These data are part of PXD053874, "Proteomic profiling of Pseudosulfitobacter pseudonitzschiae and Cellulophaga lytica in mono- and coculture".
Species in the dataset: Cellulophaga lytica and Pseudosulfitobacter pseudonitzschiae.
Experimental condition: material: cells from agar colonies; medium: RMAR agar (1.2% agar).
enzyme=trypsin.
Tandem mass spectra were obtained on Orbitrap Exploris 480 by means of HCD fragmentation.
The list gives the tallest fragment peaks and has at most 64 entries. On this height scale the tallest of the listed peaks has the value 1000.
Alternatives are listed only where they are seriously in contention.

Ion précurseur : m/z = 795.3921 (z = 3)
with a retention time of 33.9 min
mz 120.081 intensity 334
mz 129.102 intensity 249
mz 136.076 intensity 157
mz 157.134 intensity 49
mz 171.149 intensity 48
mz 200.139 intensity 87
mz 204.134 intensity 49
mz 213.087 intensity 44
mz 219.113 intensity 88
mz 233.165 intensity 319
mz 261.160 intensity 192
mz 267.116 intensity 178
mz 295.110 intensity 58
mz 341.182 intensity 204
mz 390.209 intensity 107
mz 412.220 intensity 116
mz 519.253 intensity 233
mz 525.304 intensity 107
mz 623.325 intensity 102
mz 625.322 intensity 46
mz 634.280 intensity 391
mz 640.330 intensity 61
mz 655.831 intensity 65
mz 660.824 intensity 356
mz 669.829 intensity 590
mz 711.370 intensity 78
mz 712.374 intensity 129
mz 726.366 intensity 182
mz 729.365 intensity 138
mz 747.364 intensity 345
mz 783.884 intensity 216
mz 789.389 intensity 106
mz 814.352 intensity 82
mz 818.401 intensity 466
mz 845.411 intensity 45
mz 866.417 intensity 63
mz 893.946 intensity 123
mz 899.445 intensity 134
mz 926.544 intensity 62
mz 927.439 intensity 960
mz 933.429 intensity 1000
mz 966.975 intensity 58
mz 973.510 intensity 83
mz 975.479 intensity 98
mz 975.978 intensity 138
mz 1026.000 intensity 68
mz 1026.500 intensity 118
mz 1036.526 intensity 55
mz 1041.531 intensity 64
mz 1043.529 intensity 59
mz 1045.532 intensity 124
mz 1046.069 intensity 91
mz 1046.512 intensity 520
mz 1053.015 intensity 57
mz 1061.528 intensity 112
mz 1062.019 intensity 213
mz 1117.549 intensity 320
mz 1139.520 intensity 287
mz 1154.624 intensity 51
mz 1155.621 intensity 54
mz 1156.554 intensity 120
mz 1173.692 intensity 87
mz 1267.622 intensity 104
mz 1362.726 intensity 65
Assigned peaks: 390.209 (y4) | 519.253 (y5 +E) | 634.280 (y6 +D) | 747.364 (y7 +L) | 818.401 (y8 +A) | 933.429 (y9 +D) | 1046.512 (y10 +I) | 1117.549 (y11 +A) | 623.325 (y12²⁺ +K) | 729.365 (y14²⁺ +PD) | 1045.532 (y19²⁺) | 295.110 (b2 +YM) | 814.352 (b6) | 927.439 (b7 +L) | 1139.520 (b9 +PD) | 1267.622 (b10 +K) | 669.829 (b11²⁺ +A) | 726.366 (b12²⁺ +I) | 783.884 (b13²⁺ +D) | 1062.019 (b19²⁺) | 1036.526 (y19-H2O²⁺) | 660.824 (b11-H2O²⁺) | 267.116 (a2) | 899.445 (a7) | 789.389 (precursor-H2O³⁺) | 200.139 (int. KA) | 213.087 (int. PD) | 233.165 (int. FL-CO) | 261.160 (int. FL) | 341.182 (int. PDK) | 412.220 (int. PDKA) | 525.304 (int. PDKAI) | 640.330 (int. PDKAID) | 120.081 (immonium F) | 136.076 (immonium Y)
Proposed peptide: YMTDRFLPDKAIDALDEAGSR [99%]
Modifications: none | Elemental formula: C103H162N28O35S | Precursor mass error: +2.8 ppm | Bonds covered: 13 of 20 | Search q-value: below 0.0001 | Source protein: ATPase AAA-2 domain protein (Celly_2413, F0RHG4) | Taxon: Cellulophaga lytica | Neutral mass: 2383.154 Da | Order not fixed by the main ion series: Y1-M2, T3-F6, P8-D9, A18-G19, S20-R21